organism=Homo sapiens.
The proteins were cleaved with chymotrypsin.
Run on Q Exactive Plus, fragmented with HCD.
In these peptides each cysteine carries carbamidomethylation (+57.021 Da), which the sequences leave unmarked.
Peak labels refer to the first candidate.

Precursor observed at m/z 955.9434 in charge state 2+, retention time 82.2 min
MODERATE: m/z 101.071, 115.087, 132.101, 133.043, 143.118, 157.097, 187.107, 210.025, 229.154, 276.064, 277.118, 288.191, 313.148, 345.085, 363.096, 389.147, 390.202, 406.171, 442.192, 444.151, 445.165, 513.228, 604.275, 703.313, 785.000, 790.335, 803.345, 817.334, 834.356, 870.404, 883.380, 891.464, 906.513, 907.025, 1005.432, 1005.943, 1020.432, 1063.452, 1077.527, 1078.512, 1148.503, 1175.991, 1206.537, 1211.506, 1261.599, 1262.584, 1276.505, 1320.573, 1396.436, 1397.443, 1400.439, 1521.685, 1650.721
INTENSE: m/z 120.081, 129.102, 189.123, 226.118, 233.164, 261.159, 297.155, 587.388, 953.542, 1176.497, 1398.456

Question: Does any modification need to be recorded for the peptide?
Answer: None.

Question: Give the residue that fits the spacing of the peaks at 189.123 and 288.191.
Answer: The gap amounts to 99.068; the matching residue is valine (V) at residue mass 99.068.

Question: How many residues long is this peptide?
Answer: 17 residues.

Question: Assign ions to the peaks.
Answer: 132.101 y1 +L, 189.123 y2 +G, 288.191 y3 +V, 891.464 y8, 1077.527 y10 +GE, 1521.685 y14, 1650.721 y15 +E, 261.159 b2 +IF, 390.202 b3 +E, 834.356 b7, 1020.432 b9 +GE, 1148.503 b10 +K, 1261.599 b11 +I, 817.334 b7-NH3, 803.345 b14-H2O++, 233.164 a2, 345.085 CDS-H2O internal, 363.096 CDS internal, 389.147 ICD internal, 445.165 ESNN internal, 120.081 imm(F), 133.043 imm(C(cam))

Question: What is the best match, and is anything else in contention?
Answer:
1) IFESNNEGEKICDSVGL (confident, 99%)

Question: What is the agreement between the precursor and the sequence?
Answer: Since the calculated m/z is 955.9437, the error works out to -0.3 ppm.

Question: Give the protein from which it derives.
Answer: DCC-interacting protein 13-alpha (APPL1, Q9UKG1), residues 605 to 621.

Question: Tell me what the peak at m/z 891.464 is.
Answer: m/z 891.464 corresponds to y8, i.e. the last 8 residues (KICDSVGL), charge 1+.